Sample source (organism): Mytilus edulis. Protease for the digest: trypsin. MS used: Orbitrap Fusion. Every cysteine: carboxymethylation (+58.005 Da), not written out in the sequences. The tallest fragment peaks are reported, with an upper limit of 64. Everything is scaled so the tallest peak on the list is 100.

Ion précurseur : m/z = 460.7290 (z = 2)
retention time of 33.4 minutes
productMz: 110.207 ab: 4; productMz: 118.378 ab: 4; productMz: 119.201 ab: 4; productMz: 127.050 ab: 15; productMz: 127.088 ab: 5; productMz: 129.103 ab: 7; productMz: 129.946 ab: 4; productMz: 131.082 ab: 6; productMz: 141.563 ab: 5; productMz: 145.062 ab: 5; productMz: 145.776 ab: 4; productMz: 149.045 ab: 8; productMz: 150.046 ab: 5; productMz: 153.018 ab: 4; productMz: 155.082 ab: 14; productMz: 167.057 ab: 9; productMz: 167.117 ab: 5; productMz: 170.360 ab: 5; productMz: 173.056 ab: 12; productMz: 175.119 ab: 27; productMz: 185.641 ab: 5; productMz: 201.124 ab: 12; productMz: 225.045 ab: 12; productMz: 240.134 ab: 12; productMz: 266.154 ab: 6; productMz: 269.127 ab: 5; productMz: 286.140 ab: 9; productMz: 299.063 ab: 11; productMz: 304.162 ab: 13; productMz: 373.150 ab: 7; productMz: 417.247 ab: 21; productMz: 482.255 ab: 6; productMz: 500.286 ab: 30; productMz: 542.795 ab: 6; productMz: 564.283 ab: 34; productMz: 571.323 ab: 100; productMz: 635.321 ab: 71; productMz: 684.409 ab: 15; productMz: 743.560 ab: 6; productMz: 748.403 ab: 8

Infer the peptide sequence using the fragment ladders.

Precursor m/z = 460.7290, charge = 2+, neutral mass = 919.443 Da.

y ladder from the C-terminus, baseline water + proton = 19.018:
y1 175.119: +156.101 = R
y2 304.162: +129.043 = E
y3 417.247: +113.085 = L/I
y4 564.283: +147.036 = M(+15.99)
y5 635.321: +71.038 = A
y6 748.403: +113.082 = L/I
Step from the final y ion to the whole peptide (MH+): 172.05 = a gap that fits D + G (order open)

b series, read from the N-terminus, beginning at a proton (1.007):
b2 173.056: +172.049 = a gap that fits D + G (order open)
b3 286.140: +113.084 = L/I

Partial sequence: [gap 172.049]LAM(ox)LER. L = Leu or Ile.

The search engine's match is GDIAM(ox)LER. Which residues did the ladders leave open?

172.049 Da is GD, whose residues add up to 172.048.
Whole peptide: calculated 919.443 Da, measured 919.443.

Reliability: 99%
Peak annotations: a2 145.062, b2 173.056, y1 175.119, b3 286.140, y2 304.162, y3 417.247, y4-64 500.286, y4 564.283, y5-64 571.323, y5 635.321, y6-64 684.409, y6 748.403